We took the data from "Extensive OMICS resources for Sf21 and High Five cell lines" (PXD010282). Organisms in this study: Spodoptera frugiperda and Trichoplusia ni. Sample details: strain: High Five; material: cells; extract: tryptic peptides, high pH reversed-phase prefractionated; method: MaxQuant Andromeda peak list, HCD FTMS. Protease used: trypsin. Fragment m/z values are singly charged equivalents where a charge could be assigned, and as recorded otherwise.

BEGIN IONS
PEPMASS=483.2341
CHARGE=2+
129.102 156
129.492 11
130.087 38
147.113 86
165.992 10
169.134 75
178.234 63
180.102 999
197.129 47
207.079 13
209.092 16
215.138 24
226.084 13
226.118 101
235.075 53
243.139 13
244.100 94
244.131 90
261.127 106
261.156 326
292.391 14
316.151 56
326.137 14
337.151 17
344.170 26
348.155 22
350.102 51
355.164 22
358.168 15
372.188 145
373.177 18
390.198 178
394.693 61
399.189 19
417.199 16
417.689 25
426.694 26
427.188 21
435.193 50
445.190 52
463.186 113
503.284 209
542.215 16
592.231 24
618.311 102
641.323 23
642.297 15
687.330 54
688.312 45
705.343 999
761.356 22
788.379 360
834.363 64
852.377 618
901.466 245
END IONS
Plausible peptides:
- IM[Oxidation]SDIENK	99%
Molecular formula: C39H68N10O16S; Precursor mass error: +0.1 ppm; Intensity explained: 69%; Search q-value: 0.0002; Residues whose order the peaks leave open: none
Labelled peaks:
ion	m/z
y1-H2O	129.10
y1-NH3	130.09
y1	147.11
b2-CH4SO	197.13
int. M[Oxidation]S-CO	207.08
int. M[Oxidation]S	235.08
y4-H2O++	243.14
y2-NH3	244.13
b2	261.13
y2	261.16
int. SDI	316.15
y6-H2O++	344.17
int. M[Oxidation]SD	350.10
y3-H2O	372.19
y3-NH3	373.18
y3	390.20
y7-CH4SO++	394.69
b4-CH4SO	399.19
y7-H2O++	417.69
y7++	426.69
a4	435.19
int. SDIE	445.19
b4	463.19
y4	503.28
y5	618.31
y6-H2O	687.33
y6-NH3	688.31
y6	705.34
y7-CH4SO	788.38
y7-H2O	834.36
y7	852.38